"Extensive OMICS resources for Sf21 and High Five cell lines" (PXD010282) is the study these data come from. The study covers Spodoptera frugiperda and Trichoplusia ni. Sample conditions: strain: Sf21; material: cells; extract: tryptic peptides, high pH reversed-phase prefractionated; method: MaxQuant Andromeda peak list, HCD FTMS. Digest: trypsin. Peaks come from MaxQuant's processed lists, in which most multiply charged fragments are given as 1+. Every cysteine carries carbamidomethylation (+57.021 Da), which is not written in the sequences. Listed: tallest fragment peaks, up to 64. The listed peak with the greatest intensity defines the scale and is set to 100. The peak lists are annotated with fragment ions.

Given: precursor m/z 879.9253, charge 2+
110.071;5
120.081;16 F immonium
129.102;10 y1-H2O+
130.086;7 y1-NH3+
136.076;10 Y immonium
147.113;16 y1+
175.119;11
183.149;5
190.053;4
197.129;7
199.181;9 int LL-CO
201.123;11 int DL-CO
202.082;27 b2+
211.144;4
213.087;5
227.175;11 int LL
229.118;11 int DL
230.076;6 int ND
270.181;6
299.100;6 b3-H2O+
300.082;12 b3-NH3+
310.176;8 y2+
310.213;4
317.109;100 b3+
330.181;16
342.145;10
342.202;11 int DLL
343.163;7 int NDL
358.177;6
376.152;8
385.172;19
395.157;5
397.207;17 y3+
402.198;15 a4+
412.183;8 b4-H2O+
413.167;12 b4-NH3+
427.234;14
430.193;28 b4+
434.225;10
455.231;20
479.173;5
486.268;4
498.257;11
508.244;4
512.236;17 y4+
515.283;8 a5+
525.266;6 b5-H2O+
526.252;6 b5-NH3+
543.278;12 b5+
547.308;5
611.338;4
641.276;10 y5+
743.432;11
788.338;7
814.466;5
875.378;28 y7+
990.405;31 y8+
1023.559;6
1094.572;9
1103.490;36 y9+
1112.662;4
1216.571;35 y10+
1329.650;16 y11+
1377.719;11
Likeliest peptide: SNDLLLLDSFEDSYK, high
Calculated monoisotopic mass: 1757.8360 Da; Share of listed intensity explained: 70%; Source protein: Hexosyltransferase (LOC118262662, A0A2H1VJ31); Location: 135-149; Order not fixed by the main ion series: S1-N2, S9-F10